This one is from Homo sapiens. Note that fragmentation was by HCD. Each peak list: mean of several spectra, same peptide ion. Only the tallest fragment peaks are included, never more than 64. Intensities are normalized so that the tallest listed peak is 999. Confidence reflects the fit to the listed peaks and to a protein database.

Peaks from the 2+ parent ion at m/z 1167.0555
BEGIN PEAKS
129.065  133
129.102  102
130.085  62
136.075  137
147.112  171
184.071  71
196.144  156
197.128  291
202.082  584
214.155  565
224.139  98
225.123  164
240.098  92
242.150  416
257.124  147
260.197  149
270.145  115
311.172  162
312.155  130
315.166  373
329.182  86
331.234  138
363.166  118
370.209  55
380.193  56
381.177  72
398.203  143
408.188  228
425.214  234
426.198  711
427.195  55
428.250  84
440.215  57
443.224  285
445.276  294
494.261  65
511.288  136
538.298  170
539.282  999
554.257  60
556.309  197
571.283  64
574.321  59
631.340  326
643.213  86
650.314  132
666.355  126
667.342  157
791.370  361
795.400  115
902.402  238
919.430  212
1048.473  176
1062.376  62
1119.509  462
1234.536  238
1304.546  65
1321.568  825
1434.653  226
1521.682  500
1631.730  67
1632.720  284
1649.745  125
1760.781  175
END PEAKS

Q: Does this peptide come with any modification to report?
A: Yes. Present: carbamidomethylation on C15.

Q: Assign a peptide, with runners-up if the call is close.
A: QISNLQQSISDAEQC[+57.0215]GENALK, 0.99

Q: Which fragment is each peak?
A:
m/z 147.112: y(1)
m/z 260.197: y(2)
m/z 331.234: y(3)
m/z 445.276: y(4)
m/z 574.321: y(5)
m/z 631.340: y(6)
m/z 791.370: y(7)
m/z 919.430: y(8)
m/z 1048.473: y(9)
m/z 1119.509: y(10)
m/z 1234.536: y(11)
m/z 1321.568: y(12)
m/z 1434.653: y(13)
m/z 1521.682: y(14)
m/z 1649.745: y(15)
m/z 242.150: b(2)
m/z 329.182: b(3)
m/z 443.224: b(4)
m/z 556.309: b(5)
m/z 129.102: y(1)-H2O
m/z 130.085: y(1)-NH3
m/z 428.250: y(4)-NH3
m/z 902.402: y(8)-NH3
m/z 1304.546: y(12)-NH3
m/z 1631.730: y(15)-H2O
m/z 1632.720: y(15)-NH3
m/z 1760.781: y(16)-NH3
m/z 224.139: b(2)-H2O
m/z 225.123: b(2)-NH3
m/z 311.172: b(3)-H2O
m/z 312.155: b(3)-NH3
m/z 425.214: b(4)-H2O
m/z 426.198: b(4)-NH3
m/z 538.298: b(5)-H2O
m/z 539.282: b(5)-NH3
m/z 666.355: b(6)-H2O
m/z 667.342: b(6)-NH3
m/z 795.400: b(7)-NH3
m/z 214.155: a(2)
m/z 184.071: internal SN-H2O
m/z 202.082: internal SN
m/z 257.124: internal QQ
m/z 315.166: internal ISN
m/z 370.209: internal LQQ
m/z 427.195: b(4)-NH3+i

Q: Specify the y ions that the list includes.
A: y1, y2, y3, y4, y5, y6, y7, y8, y9, y10, y11, y12, y13, y14 and y15.

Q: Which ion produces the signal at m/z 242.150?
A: What appears at m/z 242.150 is b(2), namely the first 2 residues (QI), charge 1+.

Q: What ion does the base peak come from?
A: At m/z 539.282 the ion is b(5)-NH3, which denotes the first 5 residues (QISNL), charge 1+ after loss of ammonia.

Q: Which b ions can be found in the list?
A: b2, b3, b4 and b5.